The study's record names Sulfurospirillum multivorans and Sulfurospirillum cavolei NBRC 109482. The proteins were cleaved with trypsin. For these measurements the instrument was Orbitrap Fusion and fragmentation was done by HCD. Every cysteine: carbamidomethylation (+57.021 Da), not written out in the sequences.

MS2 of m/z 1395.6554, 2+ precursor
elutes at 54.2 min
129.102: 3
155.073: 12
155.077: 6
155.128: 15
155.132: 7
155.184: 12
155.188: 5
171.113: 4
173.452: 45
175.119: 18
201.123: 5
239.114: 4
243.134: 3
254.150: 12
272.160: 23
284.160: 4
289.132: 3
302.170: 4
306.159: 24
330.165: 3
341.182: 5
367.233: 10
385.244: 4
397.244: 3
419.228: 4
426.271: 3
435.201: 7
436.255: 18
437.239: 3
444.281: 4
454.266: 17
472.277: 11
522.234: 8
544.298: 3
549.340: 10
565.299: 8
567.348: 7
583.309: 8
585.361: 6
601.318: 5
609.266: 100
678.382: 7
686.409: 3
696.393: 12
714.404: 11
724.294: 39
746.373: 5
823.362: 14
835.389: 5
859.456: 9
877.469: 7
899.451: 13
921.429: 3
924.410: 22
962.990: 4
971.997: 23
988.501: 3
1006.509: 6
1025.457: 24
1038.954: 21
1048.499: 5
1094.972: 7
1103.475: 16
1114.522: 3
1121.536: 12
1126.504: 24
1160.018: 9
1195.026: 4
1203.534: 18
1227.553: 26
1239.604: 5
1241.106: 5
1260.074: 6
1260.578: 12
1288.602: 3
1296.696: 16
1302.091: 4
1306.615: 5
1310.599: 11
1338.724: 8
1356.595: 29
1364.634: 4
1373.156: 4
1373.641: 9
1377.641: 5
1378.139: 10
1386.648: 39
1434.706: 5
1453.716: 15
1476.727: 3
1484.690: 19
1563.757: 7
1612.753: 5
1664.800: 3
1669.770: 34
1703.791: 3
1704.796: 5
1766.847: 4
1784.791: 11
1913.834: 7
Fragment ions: y1 +R (175.119) | y2 +M (306.159) | y3 +E (435.201) | y4 +S (522.234) | y5 +S (609.266) | y6 +D (724.294) | y7 +V (823.362) | y8 +T (924.410) | y9 +T (1025.457) | y10 +T (1126.504) | y11 +T (1227.553) | y12 +E (1356.595) | y13 +K (1484.690) | y14 +Q (1612.753) | y15 +G (1669.770) | y15++ (835.389) | y16 +D (1784.791) | y17 +E (1913.834) | y18++ +Y (1038.954) | y19++ +E (1103.475) | y20++ +L (1160.018) | y21++ +S (1203.534) | y22++ +L (1260.074) | y23++ +T (1310.599) | b2 +GL (171.113) | b3 +T (272.160) | b4 +L (385.244) | b5 +S (472.277) | b6 +L (585.361) | b7 +E (714.404) | b8 +Y (877.469) | b9 +E (1006.509) | b10 +D (1121.536) | b12 +GQ (1306.615) | b13 +K (1434.706) | b14 +E (1563.757) | b15 +T (1664.800) | y2-NH3 (289.132) | y19-NH3++ (1094.972) | y21-NH3++ (1195.026) | y23-NH3++ (1302.091) | b3-H2O (254.150) | b4-H2O (367.233) | b5-H2O (454.266) | b6-H2O (567.348) | b7-H2O (696.393) | b8-H2O (859.456) | b9-H2O (988.501) | b12-H2O (1288.602) | a5 (444.281) | a7 (686.409) | parent-H2O++ (1386.648) | int. LS (201.123) | int. LE (243.134) | int. TLS-H2O (284.160) | int. TLS (302.170) | int. SLE (330.165) | y22++ 13C (1260.578)
Call: GLTLSLEYEDGQKETTTTVDSSEMR (0.99)
PTMs: none; Elemental formula: C115H188N30O48S; Calculated monoisotopic mass: 2789.2913 Da; Precursor mass error: +1.8 ppm; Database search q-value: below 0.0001; From protein: Outer membrane porin (SMUL_0926, A0AA86AMI0); Protein's organism: Sulfurospirillum multivorans; Measured neutral mass: 2789.296 Da